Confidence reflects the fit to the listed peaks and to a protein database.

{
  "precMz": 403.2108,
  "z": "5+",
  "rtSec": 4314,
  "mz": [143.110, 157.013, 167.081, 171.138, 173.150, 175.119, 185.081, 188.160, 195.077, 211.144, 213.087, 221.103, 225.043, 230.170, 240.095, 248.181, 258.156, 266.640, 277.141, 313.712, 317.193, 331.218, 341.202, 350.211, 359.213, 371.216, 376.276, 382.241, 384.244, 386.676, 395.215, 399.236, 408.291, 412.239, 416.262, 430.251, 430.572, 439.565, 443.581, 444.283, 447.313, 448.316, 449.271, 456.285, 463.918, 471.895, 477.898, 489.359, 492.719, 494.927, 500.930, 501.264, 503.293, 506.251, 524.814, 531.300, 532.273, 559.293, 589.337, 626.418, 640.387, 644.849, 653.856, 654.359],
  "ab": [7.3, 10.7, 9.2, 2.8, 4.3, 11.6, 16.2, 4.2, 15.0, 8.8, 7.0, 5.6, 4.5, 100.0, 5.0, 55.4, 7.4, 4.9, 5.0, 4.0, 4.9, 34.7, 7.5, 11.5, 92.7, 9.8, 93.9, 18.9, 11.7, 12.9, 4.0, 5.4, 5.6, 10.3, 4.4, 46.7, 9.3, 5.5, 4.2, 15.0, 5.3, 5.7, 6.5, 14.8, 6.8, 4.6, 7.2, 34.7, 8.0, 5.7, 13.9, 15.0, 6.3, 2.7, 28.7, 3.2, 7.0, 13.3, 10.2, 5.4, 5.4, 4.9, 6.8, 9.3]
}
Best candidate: [+229.1629]-EAEM[+15.9949]EEHREHIK[+229.1629]
Confidence in the match: secure, 99%
Monoisotopic mass: 2011.0199 Da | Share of listed intensity explained: 57% | Cleavages seen: 10 of 11 | From protein: Eukaryotic translation initiation factor 4 gamma 1 (EIF4G1, Q04637) | Organism: Homo sapiens
Fragment ions:
- y1, 376.276
- y2, 489.359
- y3, 626.418
- y3(2+), 313.712
- y5(2+), 456.285
- y6(2+), 524.814
- y6(3+), 350.211
- y7(2+), 589.337
- y8(2+), 653.856
- b1, 359.213
- b2, 430.251
- b3, 559.293
- y8-18(2+), 644.849
- b2-18, 412.239
- a1, 331.218
- a3, 531.300
- tag ion, 230.170
- y8(2+) isotope, 654.359

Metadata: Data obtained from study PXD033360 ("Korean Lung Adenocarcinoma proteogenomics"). The analysed material came from Homo sapiens. Experimental condition: material: lung tissue; clinical group: never-smoker lung adenocarcinoma without EGFR or ALK alteration; extract: tryptic peptides, high-pH reversed-phase fraction, global proteome; fraction: 6. The protease used was trypsin. Tandem mass spectra were obtained on Q Exactive by means of HCD fragmentation.